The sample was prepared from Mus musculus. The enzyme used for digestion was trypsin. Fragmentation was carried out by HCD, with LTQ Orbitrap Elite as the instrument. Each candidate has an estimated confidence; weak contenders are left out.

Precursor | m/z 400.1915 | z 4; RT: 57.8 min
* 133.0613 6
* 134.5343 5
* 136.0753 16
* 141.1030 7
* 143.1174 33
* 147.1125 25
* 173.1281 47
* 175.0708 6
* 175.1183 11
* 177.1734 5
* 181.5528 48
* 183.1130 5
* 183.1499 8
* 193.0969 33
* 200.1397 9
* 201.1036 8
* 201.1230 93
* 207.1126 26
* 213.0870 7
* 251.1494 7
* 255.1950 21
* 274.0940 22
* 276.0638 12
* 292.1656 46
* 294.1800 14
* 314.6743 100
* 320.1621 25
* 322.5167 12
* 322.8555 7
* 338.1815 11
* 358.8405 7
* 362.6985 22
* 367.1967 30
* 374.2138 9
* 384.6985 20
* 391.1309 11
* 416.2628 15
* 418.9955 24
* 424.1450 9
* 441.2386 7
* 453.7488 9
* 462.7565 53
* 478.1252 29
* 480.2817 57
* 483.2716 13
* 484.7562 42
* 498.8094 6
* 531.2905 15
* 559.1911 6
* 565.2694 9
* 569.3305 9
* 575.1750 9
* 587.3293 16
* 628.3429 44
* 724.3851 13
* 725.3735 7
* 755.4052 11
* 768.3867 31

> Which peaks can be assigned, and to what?
147.11 is y1; 294.18 is y2; 587.33 is y5; 724.39 is y6; 362.70 is y6++; 462.76 is y8++; 374.21 is y10+++; 276.06 is b2; 478.13 is b4; 575.18 is b5; 453.75 is y8-H2O++

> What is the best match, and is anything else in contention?
DC[Carbamidomethyl]DSPVSLHHGVFK
Certainty: 99%